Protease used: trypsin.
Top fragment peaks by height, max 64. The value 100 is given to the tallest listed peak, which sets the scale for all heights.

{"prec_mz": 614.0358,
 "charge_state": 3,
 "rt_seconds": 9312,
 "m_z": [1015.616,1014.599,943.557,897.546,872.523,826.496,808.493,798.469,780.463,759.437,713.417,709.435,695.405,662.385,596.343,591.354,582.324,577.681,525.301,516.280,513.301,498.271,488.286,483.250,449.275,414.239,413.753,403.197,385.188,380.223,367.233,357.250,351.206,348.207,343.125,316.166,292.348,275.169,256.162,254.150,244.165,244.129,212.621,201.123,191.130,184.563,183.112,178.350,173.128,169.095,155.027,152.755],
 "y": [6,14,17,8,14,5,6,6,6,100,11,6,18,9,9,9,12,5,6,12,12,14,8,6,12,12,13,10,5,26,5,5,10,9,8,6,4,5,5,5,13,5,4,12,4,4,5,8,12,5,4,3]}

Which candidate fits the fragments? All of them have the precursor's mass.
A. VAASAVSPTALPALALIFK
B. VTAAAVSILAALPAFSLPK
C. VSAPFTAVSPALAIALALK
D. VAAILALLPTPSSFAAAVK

Select B (VTAAAVSILAALPAFSLPK). The matched b and y ions number 0 for A, 15 for B, 0 for C and 0 for D.

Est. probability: 0.99
Ion assignments:
169.095  int. PA
173.128  a2
183.112  b2-H2O
201.123  b2
244.129  int. TAA
244.165  y2
254.150  b3-H2O
316.166  int. PAF
357.250  y3
380.223  y7^2
403.197  int. PAFS
414.239  b5
513.301  b6
516.280  int. PAFSL
582.324  b7-H2O
591.354  y5
662.385  y6
695.405  b8-H2O
713.417  b8
759.437  y7
808.493  b9-H2O
826.496  b9
872.523  y8
897.546  b10
943.557  y9
1014.599  y10